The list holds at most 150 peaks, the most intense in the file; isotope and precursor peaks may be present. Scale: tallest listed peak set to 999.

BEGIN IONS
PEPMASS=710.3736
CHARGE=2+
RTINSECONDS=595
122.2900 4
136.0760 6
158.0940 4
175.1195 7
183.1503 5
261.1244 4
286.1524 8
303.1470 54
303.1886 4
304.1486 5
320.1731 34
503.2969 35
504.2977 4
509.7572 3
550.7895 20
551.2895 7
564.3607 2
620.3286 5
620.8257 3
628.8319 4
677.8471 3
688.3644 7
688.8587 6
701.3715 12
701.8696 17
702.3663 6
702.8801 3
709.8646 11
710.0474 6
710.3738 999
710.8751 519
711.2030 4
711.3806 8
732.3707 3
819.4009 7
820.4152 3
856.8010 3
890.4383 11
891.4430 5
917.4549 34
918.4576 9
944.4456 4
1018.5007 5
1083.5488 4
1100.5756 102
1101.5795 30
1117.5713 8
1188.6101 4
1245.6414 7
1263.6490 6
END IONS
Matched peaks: 136.0760 = imm. Y; 158.0940 = y1-NH3; 175.1195 = y1; 286.1524 = y3-NH3; 303.1470 = b2-NH3; 304.1486 = b2-NH3+i; 320.1731 = b2; 503.2969 = y5; 504.2977 = y5+i; 509.7572 = b9²⁺; 550.7895 = y11²⁺; 551.2895 = y11²⁺+i; 620.3286 = y12-NH3²⁺; 620.8257 = y12-NH3²⁺+i; 701.3715 = precursor-H2O²⁺; 701.8696 = precursor-NH3²⁺; 702.3663 = precursor-NH3²⁺+i; 710.3738 = precursor²⁺; 710.8751 = precursor²⁺+i; 711.3806 = precursor²⁺+2i; 732.3707 = y7; 819.4009 = y8; 890.4383 = y9; 891.4430 = y9+i; 917.4549 = b8; 918.4576 = b8+i; 1018.5007 = b9; 1083.5488 = y11-NH3; 1100.5756 = y11; 1101.5795 = y11+i; 1117.5713 = b10; 1188.6101 = b11; 1245.6414 = b12
Top candidate: YRPIASNDTVAGR (99%)
Chemical formula: C60H98N20O20
Precursor error: +4.2 ppm
Intensity explained: 96%
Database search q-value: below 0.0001
Source protein: OmpA protein (DEACI_2045, A0A8S0VYM5)
Position in protein: 243-255
Protein's organism: Acididesulfobacillus acetoxydans
Measured neutral mass: 1418.733 Da

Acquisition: Source species: Acididesulfobacillus acetoxydans. Sample details: strain: DSM 29876; material: cells; medium: anoxic basal medium with glycerol and yeast extract; time: mid-exponential phase; treatment: sulfate as electron acceptor (20 mM sulfate). Proteins were digested with trypsin. The instrument in this experiment was Orbitrap Exploris 480; ions were fragmented by HCD.